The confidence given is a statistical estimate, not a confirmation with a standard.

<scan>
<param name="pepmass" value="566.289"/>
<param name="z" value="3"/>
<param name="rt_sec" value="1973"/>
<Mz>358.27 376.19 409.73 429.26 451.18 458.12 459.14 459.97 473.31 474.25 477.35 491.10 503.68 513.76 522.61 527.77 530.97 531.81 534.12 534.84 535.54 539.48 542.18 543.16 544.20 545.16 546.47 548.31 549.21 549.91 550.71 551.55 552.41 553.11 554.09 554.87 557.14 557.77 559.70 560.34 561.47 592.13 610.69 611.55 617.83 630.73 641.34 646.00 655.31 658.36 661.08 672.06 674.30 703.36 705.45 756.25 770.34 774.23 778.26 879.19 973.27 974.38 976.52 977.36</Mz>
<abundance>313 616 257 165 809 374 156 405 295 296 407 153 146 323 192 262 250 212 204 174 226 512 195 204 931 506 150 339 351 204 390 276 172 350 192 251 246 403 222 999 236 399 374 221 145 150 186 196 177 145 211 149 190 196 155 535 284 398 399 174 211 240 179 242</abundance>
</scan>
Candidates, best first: {"[+229.1629]-HC[+57.0215]QYTWDTK[+229.1629]": 0.99}
Formula: C70[13C]8H115N17[15N]2O21S | Share of listed intensity explained: 24% | Bond coverage: 6 of 8 | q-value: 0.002 | Source protein: Tyrosyl-DNA phosphodiesterase 2 (Tdp2, Q9JJX7) | Residues: 302-310 | Species: Mus musculus
Peaks accounted for:
* 376.19 = y1
* 477.35 = y2
* 592.13 = y3
* 778.26 = y4
* 879.19 = y5
* 655.31 = b3
* 409.73 = b4^2+
* 459.97 = b5^2+
* 553.11 = b6^2+
* 610.69 = b7^2+
* 560.34 = precursor-H2O^3+

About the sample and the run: Organism of origin: Mus musculus. Digestion of the proteins employed trypsin. For these spectra the fragmentation method was CID. Fragment tolerance: 0.5 m/z.